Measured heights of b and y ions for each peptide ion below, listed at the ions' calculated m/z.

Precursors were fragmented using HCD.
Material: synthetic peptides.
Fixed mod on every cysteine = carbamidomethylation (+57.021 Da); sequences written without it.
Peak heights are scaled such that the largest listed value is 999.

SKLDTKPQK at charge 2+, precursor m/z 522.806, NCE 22
147.113[114] (y1)
216.134[719] (b2)
329.218[170] (b3)
372.224[186] (y3)
415.243[64] (y7²⁺)
444.245[247] (b4)
479.290[94] (y8²⁺)
500.319[50] (y4)
545.293[30] (b5)
601.367[264] (y5)
673.388[140] (b6)
716.394[418] (y6)
829.478[999] (y7)
898.499[105] (b8)

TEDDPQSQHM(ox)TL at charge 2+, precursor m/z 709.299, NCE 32
132.102[17] (y1)
231.098[999] (b2)
233.150[72] (y2)
346.124[318] (b3)
380.185[55] (y3)
461.151[413] (b4)
479.227[357] (y8²⁺)
517.244[358] (y4)
519.710[24] (b9²⁺)
536.740[14] (y9²⁺)
558.204[35] (b5)
593.227[19] (b10²⁺)
594.253[16] (y10²⁺)
643.751[22] (b11²⁺)
645.302[57] (y5)
686.263[61] (b6)
732.334[347] (y6)
773.295[39] (b7)
860.393[82] (y7)
901.353[28] (b8)
957.446[999] (y8)
1038.412[44] (b9)
1072.473[130] (y9)
1187.500[335] (y10)
1316.542[25] (y11)

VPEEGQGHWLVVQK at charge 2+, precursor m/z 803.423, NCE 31
147.113[321] (y1)
197.128[128] (b2)
275.171[469] (y2)
374.240[679] (y3)
455.214[92] (b4)
473.308[152] (y4)
510.730[154] (b9²⁺)
567.272[609] (b10²⁺)
586.392[129] (y5)
616.807[427] (b11²⁺)
640.841[170] (y11²⁺)
705.362[91] (y12²⁺)
753.889[999] (y13²⁺)
772.472[133] (y6)
834.374[166] (b8)
909.531[100] (y7)
966.552[150] (y8)
1020.453[130] (b9)
1133.537[645] (b10)
1151.632[288] (y10)
1232.606[542] (b11)
1331.674[121] (b12)
1409.717[106] (y12)

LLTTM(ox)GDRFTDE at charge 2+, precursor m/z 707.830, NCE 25
148.060[135] (y1)
227.175[999] (b2)
263.087[419] (y2)
328.223[298] (b3)
364.135[132] (y3)
420.180[12] (y7²⁺)
429.271[28] (b4)
452.731[10] (b8²⁺)
493.698[120] (y8²⁺)
511.203[85] (y4)
526.266[52] (b9²⁺)
544.222[234] (y9²⁺)
576.306[72] (b5)
594.745[843] (y10²⁺)
634.303[354] (b11²⁺)
651.288[210] (y11²⁺)
667.305[166] (y5)
748.355[26] (b7)
782.332[62] (y6)
839.353[527] (y7)
904.456[117] (b8)
986.388[376] (y8)
1051.524[115] (b9)
1087.436[390] (y9)
1152.572[131] (b10)
1188.484[824] (y10)
1267.599[33] (b11)
1301.568[56] (y11)

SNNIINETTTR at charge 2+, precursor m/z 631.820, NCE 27
175.119[27] (y1)
202.082[305] (b2)
276.167[31] (y2)
316.125[374] (b3)
377.214[40] (y3)
417.719[6] (y7²⁺)
429.209[238] (b4)
478.262[116] (y4)
531.283[13] (y9²⁺)
542.293[38] (b5)
588.304[8] (y10²⁺)
607.305[99] (y5)
656.336[4] (b6)
721.348[552] (y6)
785.379[7] (b7)
834.432[999] (y7)
947.516[164] (y8)
1061.559[123] (y9)

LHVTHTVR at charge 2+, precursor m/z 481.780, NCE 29
175.119[173] (y1)
251.150[815] (b2)
350.219[189] (b3)
425.238[799] (y7²⁺)
512.294[64] (y4)
613.342[664] (y5)
712.410[999] (y6)

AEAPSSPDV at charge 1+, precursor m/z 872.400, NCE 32
201.087[181] (b2)
233.113[84] (y2)
272.124[375] (b3)
330.166[999] (y3)
369.177[77] (b4)
417.198[347] (y4)
456.209[24] (b5)
504.230[16] (y5)
543.241[153] (b6)
601.283[821] (y6)
672.320[251] (y7)

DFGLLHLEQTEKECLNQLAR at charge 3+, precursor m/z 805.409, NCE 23
175.119[90] (y1)
246.156[49] (y2)
263.103[73] (b2)
320.124[375] (b3)
433.208[342] (b4)
546.292[175] (b5)
566.301[191] (y9²⁺)
601.342[160] (y5)
683.351[136] (b6)
745.375[151] (y12²⁺)
770.886[281] (b13²⁺)
796.435[258] (b7)
809.896[249] (y13²⁺)
850.901[68] (b14²⁺)
866.438[368] (y14²⁺)
874.456[191] (y7)
934.968[999] (y15²⁺)
991.510[503] (y16²⁺)
1003.499[264] (y8)
1076.563[205] (y18²⁺)
1085.036[76] (b18²⁺)
1120.554[77] (b19²⁺)
1283.627[71] (b11)

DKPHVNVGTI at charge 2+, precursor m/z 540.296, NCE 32
132.102[999] (y1)
233.150[980] (y2)
244.129[396] (b2)
289.158[19] (b5²⁺)
290.171[163] (y3)
346.180[331] (b6²⁺)
389.239[37] (y4)
395.714[200] (b7²⁺)
424.225[458] (b8²⁺)
474.749[448] (b9²⁺)
478.241[337] (b4)
503.282[78] (y5)
577.309[397] (b5)
602.351[42] (y6)
691.352[402] (b6)
739.410[73] (y7)
790.421[581] (b7)
836.462[600] (y8)
847.442[901] (b8)
948.490[635] (b9)

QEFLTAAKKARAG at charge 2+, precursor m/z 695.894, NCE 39
258.108[690] (b2)
405.177[509] (b3)
502.310[352] (y5)
701.442[359] (y7)
772.479[759] (y8)
873.526[999] (y9)
986.611[435] (y10)
1133.679[425] (y11)

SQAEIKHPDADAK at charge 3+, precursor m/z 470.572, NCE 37
147.113[403] (y1)
216.098[633] (b2)
218.150[997] (y2)
287.135[119] (b3)
308.650[129] (y6²⁺)
333.177[95] (y3)
377.180[136] (y7²⁺)
404.214[275] (y4)
416.178[31] (b4)
441.227[33] (y8²⁺)
497.769[56] (y9²⁺)
519.241[183] (y5)
597.809[94] (y11²⁺)
616.294[999] (y6)
753.353[325] (y7)
881.448[119] (y8)
994.532[18] (y9)

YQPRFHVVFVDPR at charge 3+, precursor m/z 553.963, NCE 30
175.119[77] (y1)
272.172[999] (y2)
292.129[97] (b2)
415.209[173] (b6²⁺)
464.743[189] (b7²⁺)
486.267[13] (y4)
514.277[162] (b8²⁺)
587.811[77] (b9²⁺)
633.336[68] (y5)
637.346[43] (b10²⁺)
684.880[62] (y11²⁺)
692.352[11] (b5)
694.859[153] (b11²⁺)
732.404[71] (y6)
829.410[123] (b6)
831.472[20] (y7)
928.479[61] (b7)
1027.547[40] (b8)

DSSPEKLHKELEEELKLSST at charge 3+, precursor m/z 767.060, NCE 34
120.066[650] (y1)
203.066[999] (b2)
207.098[783] (y2)
290.098[68] (b3)
294.130[178] (y3)
387.151[49] (b4)
407.214[139] (y4)
447.719[49] (b8²⁺)
511.767[529] (b9²⁺)
516.194[95] (b5)
535.309[814] (y5)
576.288[794] (b10²⁺)
632.830[350] (b11²⁺)
644.289[85] (b6)
648.393[395] (y6)
697.352[270] (b12²⁺)
703.375[162] (y12²⁺)
757.373[418] (b7)
761.873[214] (b13²⁺)
771.904[159] (y13²⁺)
777.435[217] (y7)
826.394[782] (b14²⁺)
828.446[91] (y14²⁺)
882.936[564] (b15²⁺)
892.494[151] (y15²⁺)
894.432[413] (b8)
906.478[244] (y8)
946.984[150] (b16²⁺)
1003.526[97] (b17²⁺)
1005.541[263] (y17²⁺)
1022.527[108] (b9)
1035.520[152] (y9)
1148.604[115] (y10)
1277.647[79] (y11)

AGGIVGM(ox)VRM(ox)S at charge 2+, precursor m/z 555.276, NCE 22
106.050[15] (y1)
129.066[14] (b2)
186.087[65] (b3)
253.085[64] (y2)
299.171[652] (b4)
398.240[401] (b5)
406.194[165] (y7²⁺)
409.186[170] (y3)
429.237[10] (b9²⁺)
455.261[37] (b6)
462.736[75] (y8²⁺)
491.246[140] (y9²⁺)
502.754[93] (b10²⁺)
508.255[112] (y4)
519.757[67] (y10²⁺)
602.297[59] (b7)
655.290[84] (y5)
701.365[74] (b8)
712.312[999] (y6)
811.380[851] (y7)
857.466[50] (b9)
924.464[9] (y8)
981.486[14] (y9)
1038.507[5] (y10)